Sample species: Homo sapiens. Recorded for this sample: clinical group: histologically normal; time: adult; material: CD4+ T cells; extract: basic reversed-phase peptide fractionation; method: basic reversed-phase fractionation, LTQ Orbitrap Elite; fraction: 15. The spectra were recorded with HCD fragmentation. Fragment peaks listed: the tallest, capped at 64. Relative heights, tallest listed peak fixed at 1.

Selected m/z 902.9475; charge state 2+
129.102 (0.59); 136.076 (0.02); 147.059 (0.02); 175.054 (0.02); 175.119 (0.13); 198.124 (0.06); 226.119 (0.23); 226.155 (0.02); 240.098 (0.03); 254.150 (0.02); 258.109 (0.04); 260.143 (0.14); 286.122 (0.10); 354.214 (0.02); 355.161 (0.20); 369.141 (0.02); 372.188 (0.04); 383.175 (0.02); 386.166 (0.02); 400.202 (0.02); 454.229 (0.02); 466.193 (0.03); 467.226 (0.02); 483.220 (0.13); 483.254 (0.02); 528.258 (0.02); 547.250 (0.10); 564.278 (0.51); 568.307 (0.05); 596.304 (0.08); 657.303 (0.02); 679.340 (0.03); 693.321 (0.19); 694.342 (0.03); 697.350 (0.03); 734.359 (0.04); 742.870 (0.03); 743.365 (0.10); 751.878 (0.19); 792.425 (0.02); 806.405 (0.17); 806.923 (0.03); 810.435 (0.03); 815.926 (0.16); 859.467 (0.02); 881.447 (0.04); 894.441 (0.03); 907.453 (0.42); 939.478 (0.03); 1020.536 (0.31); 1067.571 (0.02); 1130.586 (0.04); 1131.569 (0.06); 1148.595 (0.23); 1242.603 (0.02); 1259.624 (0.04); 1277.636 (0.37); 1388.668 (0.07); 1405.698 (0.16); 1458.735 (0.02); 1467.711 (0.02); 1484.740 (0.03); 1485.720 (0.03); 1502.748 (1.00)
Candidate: [+43.0058]-MKPQEQLTLEPYER
Est. probability: 0.99
Modifications: carbamylation on the N-terminus
Elemental formula: C78H125N21O26S
Calculated mass: 1803.8825 Da
Error: -1.2 ppm
Share of listed intensity explained: 82%
Organism: Homo sapiens
Residues the ladder does not order: Y12-E13
Assigned peaks:
m/z 1502.75: y12
m/z 564.28: y4
m/z 907.45: y7
m/z 1277.64: y10
m/z 1020.54: y8
m/z 1148.60: y9
m/z 226.12: PQ internal
m/z 355.16: PQE internal
m/z 693.32: y5
m/z 751.88: y12^2+
m/z 806.41: y6
m/z 815.93: y13^2+
m/z 1405.70: y11
m/z 175.12: y1
m/z 483.22: PQEQ internal
m/z 286.12: b2-NH3
m/z 743.37: y12-NH3^2+
m/z 547.25: y4-NH3
m/z 596.30: PQEQL internal
m/z 1388.67: y11-NH3
m/z 1131.57: y9-NH3
m/z 198.12: PQ-CO internal
m/z 1259.62: y10-H2O
m/z 258.11: QE internal
m/z 1130.59: y9-H2O
m/z 806.92: y13-H2O^2+
m/z 1485.72: y12-NH3
m/z 1484.74: y12-H2O
m/z 697.35: PQEQLT internal
m/z 694.34: y11-H2O^2+
m/z 894.44: precursor-NH3^2+
m/z 240.10: QE-H2O internal
m/z 386.17: QEQ internal
m/z 136.08: imm. Y
m/z 467.23: y3
m/z 400.20: b3
m/z 226.16: KP internal
m/z 657.30: b5
m/z 483.25: KPQE internal
m/z 528.26: b4
m/z 175.05: b1
m/z 354.21: KPQ internal
m/z 383.18: b3-NH3
m/z 147.06: a1
m/z 454.23: y7^2+